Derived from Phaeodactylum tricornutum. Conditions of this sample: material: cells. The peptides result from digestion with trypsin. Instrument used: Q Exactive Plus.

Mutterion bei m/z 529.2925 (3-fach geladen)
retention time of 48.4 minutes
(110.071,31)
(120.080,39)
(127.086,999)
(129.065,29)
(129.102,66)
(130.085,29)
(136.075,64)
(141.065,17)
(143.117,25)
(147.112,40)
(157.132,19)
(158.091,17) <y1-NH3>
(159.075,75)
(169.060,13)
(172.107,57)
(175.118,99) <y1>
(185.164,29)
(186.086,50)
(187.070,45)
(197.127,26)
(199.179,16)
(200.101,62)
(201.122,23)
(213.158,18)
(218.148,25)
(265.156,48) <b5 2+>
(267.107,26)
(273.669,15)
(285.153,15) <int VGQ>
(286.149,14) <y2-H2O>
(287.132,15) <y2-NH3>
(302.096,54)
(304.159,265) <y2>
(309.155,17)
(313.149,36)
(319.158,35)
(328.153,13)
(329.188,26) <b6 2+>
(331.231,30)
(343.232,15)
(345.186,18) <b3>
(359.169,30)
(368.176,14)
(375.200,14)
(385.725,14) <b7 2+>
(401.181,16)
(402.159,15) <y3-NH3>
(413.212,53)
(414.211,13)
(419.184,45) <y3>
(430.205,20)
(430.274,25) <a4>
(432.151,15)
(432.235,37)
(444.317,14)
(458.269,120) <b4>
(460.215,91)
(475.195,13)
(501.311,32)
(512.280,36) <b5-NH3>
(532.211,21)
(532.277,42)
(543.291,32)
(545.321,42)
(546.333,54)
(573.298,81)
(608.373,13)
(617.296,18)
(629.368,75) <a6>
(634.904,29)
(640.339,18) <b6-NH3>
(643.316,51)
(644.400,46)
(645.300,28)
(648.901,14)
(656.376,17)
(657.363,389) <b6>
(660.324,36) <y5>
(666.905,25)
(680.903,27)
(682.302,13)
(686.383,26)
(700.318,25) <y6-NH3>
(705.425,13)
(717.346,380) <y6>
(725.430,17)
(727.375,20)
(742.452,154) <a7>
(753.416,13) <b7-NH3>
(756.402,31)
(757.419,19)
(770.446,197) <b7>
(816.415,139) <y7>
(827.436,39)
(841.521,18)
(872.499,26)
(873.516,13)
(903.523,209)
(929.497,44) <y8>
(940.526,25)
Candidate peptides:
1. RSTIAQLVGQLDER	99%
Share of listed intensity explained: 40% | Neutral mass: 1584.856 Da | Stretches of unproven order: R1-T3, Q10-L11